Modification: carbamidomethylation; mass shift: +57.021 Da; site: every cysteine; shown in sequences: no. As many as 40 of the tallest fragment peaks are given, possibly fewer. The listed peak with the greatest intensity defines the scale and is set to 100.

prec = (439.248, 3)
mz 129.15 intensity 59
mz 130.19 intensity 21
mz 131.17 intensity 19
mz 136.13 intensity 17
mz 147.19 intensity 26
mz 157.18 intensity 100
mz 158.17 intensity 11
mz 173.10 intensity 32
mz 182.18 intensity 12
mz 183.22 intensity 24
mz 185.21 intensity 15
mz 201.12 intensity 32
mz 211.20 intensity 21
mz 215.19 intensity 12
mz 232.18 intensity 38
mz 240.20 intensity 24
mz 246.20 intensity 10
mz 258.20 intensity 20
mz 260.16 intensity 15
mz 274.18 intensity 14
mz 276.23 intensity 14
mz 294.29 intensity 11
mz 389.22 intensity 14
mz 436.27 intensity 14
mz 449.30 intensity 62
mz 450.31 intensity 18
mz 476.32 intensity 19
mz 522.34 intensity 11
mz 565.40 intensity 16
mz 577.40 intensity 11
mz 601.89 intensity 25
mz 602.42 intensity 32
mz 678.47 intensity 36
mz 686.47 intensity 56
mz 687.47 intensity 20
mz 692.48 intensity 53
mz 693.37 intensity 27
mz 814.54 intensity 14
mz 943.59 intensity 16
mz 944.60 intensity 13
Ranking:
1. ICVEKPISIEK	almost certain, 99%
Mods: only the fixed ones; From protein: Response regulator receiver protein (Nmar_1045, A9A3K9); Location: 100-110; Observed mass: 1314.722 Da
Assigned peaks: 147.19 = y1, 276.23 = y2, 389.22 = y3, 476.32 = y4, 686.47 = y6, 814.54 = y7, 943.59 = y8, 601.89 = y10++, 274.18 = b2, 129.15 = y1-H2O, 258.20 = y2-H2O, 246.20 = a2, 687.47 = y6 isotope

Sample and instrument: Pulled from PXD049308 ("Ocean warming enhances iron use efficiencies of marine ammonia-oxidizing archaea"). Sample species: Nitrosopumilus maritimus SCM1. Sample conditions: strain: SCM1; material: whole cells; medium: trace metal clean medium with 1 mM ammonia. Proteins were proteolysed with trypsin. The mass spectrometer was Orbitrap Fusion. Low-resolution MS/MS; allow 0.5 m/z on fragment masses.